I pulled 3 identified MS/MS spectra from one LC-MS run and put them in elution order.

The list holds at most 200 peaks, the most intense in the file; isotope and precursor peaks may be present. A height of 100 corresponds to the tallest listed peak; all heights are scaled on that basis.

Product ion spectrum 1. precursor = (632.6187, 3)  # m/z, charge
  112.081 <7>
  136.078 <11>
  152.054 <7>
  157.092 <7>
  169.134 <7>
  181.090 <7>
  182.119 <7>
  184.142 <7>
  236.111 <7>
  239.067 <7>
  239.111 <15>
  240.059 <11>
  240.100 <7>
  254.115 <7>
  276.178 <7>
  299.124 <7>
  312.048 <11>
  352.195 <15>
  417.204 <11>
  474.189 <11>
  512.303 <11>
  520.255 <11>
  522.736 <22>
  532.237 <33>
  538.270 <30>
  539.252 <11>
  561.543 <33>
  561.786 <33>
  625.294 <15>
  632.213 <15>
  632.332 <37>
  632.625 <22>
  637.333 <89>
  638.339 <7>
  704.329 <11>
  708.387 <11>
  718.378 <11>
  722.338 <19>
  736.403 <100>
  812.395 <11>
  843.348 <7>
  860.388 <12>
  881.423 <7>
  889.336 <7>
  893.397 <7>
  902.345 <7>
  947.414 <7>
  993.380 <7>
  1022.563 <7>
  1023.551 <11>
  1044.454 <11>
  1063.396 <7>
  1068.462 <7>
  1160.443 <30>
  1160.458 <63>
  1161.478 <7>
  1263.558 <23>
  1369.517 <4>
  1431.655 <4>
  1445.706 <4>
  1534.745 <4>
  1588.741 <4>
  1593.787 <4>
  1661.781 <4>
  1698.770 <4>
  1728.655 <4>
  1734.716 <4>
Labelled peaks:
239.111: b2
254.115: y4-NH3++
352.195: b3
520.255: b5-H2O
538.270: b5
625.294: y5
637.333: b6
638.339: b6 iso1
704.329: y6-H2O
718.378: b7-H2O
722.338: y6
736.403: b7
889.336: y7
1063.396: y9
1160.458: y10
Interpretation: THLADVVPSSS[Phospho]PTTM[Oxidation]EK
Assignment confidence: 0.90
Not ruled out: THLADVVPSS[Phospho]SPTTM[Oxidation]EK (0.05)
Localization is not certain.
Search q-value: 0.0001

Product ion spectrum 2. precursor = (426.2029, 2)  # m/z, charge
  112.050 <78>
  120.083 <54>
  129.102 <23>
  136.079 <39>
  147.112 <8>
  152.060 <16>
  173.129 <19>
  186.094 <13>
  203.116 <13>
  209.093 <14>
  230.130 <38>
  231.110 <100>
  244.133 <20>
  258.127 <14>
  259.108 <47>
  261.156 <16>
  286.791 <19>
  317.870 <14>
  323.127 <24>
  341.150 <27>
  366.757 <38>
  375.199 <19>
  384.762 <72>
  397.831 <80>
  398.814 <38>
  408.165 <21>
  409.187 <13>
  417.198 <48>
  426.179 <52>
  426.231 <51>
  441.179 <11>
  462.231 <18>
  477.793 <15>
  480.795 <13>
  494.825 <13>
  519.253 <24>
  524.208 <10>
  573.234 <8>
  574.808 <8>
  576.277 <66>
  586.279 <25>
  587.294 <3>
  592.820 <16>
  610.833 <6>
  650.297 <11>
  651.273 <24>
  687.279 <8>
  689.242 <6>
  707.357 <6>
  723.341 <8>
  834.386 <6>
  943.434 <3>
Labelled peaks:
120.083: immonium F
129.102: y1-H2O
147.112: y1
244.133: y2-NH3
258.127: b2-H2O
259.108: b2-NH3
261.156: y2
375.199: y3
417.198: p-H2O++
462.231: y4
519.253: y5
576.277: y6
687.279: b7-H2O
723.341: y7
Interpretation: QFGGSNNK
Assignment confidence: 0.99
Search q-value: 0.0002

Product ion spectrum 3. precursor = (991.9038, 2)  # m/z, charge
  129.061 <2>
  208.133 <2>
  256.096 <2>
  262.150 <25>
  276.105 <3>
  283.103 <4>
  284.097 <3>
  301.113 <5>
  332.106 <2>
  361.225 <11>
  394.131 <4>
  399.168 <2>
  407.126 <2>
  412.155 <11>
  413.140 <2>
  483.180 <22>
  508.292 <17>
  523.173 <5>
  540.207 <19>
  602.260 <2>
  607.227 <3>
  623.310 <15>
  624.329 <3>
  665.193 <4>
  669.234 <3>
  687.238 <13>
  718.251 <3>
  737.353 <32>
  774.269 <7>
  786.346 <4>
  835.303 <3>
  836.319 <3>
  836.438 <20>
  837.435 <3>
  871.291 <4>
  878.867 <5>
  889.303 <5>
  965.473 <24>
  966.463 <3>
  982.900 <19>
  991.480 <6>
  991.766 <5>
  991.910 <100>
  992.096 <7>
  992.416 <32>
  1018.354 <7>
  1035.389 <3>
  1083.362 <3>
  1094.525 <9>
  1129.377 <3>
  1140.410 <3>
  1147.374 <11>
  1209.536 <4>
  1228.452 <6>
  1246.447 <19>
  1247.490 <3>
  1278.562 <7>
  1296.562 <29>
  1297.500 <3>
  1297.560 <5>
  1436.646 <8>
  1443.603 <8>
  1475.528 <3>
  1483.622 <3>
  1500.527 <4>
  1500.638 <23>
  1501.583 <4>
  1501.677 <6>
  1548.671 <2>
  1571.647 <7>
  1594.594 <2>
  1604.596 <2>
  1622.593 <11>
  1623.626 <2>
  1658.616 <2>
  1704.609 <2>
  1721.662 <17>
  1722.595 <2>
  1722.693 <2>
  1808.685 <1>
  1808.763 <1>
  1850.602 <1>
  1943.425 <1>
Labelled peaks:
256.096: a3
262.150: y2
301.113: DGQ internal
332.106: SDE internal
361.225: y3
394.131: b4-H2O
483.180: b5
508.292: y4
523.173: b6-NH3
540.207: b6
623.310: y5
669.234: b7-H2O
687.238: b7
737.353: y6
774.269: b8
786.346: y14++
836.438: y7
837.435: y7 iso1
871.291: b9-H2O
878.867: y16++
889.303: b9
965.473: y8
982.900: p-H2O++
991.910: p++
992.416: p++ iso1
1018.354: b10
1094.525: y9
1129.377: b11-H2O
1147.374: b11
1209.536: y10
1228.452: b12-H2O
1246.447: b12
1278.562: y11-H2O
1296.562: y11
1297.560: y11 iso1
1443.603: y12
1475.528: b14
1483.622: y13-NH3
1500.638: y13
1571.647: y14
1594.594: a15
1604.596: b15-H2O
1622.593: b15
1704.609: b16-NH3
1721.662: b16
1808.685: b17
Interpretation: [Gln->pyro-Glu]-QDGQAGM[Oxidation]SDEEVNDFVSR
Assignment confidence: 0.99
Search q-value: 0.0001

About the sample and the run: Sample from Arabidopsis thaliana. The protein sample was treated with trypsin for digestion. MS instrument: TripleTOF 5600.